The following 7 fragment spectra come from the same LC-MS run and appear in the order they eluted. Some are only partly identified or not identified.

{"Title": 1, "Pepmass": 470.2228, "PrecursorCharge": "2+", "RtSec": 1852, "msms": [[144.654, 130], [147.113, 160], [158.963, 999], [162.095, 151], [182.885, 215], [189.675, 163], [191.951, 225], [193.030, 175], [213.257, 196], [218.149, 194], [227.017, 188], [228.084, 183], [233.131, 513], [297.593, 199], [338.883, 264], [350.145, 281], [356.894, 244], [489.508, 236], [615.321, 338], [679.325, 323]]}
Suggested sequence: none found
Observed mass: 938.431 Da

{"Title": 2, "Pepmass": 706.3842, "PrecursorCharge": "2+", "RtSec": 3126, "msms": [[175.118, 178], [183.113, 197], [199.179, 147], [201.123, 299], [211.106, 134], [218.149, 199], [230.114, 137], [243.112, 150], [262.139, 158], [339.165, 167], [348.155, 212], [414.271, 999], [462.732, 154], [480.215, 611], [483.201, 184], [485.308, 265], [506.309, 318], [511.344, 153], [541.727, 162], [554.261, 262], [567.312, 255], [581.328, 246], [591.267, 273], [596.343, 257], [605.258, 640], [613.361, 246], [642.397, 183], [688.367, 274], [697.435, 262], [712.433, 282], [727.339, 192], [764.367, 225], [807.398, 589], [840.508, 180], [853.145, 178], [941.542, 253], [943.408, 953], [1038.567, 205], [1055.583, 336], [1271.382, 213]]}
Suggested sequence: unidentified
Observed mass: 1410.754 Da

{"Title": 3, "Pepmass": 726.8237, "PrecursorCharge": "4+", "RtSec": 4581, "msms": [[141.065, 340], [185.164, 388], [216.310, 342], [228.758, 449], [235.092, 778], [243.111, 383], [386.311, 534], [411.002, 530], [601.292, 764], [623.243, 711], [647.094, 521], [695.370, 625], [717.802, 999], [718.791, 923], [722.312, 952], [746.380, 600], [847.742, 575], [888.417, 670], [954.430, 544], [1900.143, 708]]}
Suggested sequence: not identified
Observed mass: 2903.266 Da

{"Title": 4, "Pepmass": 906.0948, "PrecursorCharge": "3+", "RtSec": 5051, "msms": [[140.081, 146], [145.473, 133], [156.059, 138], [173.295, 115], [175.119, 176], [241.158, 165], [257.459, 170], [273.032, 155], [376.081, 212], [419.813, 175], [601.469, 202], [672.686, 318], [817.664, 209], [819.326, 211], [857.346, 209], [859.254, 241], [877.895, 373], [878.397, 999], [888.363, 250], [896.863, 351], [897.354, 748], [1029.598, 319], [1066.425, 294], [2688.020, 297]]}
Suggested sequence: no peptide assigned
Observed mass: 2715.263 Da

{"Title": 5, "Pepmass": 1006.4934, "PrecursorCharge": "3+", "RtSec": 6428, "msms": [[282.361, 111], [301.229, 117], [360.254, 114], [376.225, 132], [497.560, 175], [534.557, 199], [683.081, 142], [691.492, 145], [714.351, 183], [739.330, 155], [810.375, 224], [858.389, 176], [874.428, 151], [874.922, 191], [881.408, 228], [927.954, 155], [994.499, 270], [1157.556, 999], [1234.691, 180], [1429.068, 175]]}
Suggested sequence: none found
Observed mass: 3016.458 Da

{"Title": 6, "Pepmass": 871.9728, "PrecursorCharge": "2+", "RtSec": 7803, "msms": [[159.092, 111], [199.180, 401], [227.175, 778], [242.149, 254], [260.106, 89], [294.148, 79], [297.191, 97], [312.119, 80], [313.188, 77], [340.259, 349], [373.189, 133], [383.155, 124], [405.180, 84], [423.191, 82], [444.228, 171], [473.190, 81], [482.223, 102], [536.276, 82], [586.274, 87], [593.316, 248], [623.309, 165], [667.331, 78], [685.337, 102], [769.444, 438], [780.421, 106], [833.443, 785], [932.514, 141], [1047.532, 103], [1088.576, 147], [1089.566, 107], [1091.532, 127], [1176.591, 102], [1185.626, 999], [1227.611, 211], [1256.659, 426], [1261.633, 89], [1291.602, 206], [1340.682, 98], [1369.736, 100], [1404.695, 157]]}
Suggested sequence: no peptide assigned
Observed mass: 1741.931 Da

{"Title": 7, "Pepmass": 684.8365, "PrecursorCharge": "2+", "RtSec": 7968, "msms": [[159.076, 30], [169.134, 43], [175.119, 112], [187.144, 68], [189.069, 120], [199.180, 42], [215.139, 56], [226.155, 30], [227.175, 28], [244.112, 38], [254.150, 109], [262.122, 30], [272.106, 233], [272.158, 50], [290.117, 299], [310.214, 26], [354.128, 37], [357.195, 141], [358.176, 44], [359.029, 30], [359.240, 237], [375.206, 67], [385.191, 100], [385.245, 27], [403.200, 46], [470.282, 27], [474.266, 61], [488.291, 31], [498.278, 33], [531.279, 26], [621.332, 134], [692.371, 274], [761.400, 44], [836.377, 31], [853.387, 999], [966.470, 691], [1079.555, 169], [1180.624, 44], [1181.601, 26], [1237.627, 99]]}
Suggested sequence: none found
Observed mass: 1367.658 Da

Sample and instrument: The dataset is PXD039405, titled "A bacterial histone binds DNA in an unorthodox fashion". The sample: organism: Bdellovibrio bacteriovorus; material: cells; extract: whole cell extract; method: Q Exactive, HCD, 120 min gradient. The protein sample was treated with trypsin for digestion. Fragmentation type: HCD.